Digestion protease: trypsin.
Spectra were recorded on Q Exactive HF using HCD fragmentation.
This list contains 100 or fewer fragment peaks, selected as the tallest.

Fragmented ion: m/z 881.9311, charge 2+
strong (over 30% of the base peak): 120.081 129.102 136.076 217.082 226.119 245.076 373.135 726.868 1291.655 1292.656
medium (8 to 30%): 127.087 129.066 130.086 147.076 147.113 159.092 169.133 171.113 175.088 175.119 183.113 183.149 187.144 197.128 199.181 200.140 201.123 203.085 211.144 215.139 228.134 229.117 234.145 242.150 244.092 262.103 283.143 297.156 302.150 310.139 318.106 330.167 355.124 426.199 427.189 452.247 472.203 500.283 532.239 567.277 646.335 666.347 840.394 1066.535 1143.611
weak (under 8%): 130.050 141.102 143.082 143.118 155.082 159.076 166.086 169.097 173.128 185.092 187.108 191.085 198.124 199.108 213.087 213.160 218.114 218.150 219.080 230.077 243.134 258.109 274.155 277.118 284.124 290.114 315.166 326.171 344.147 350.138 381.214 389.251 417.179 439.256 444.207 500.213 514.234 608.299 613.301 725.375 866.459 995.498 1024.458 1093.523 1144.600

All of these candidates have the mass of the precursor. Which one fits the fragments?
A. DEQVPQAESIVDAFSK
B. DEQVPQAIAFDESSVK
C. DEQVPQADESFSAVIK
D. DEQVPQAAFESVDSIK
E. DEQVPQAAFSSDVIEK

A; DEQVPQAESIVDAFSK. Counting the matched b and y ions gives 14 for A, 8 for B, 8 for C, 8 for D and 8 for E.

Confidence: 0.99
Assigned peaks: imm F at 120.081, y1-H2O at 129.102, y1-NH3 at 130.086, y1 at 147.113, a2 at 217.082, y2 at 234.145, b2 at 245.076, PQA internal at 297.156, ESI internal at 330.167, b3-H2O at 355.124, b3 at 373.135, y3 at 381.214, PQAE internal at 426.199, a4 at 444.207, y4 at 452.247, b4 at 472.203, y5 at 567.277, y12²⁺ at 646.335, y6 at 666.347, y8 at 866.459, y9 at 995.498, y10 at 1066.535, y12 at 1291.655, y12 isotope at 1292.656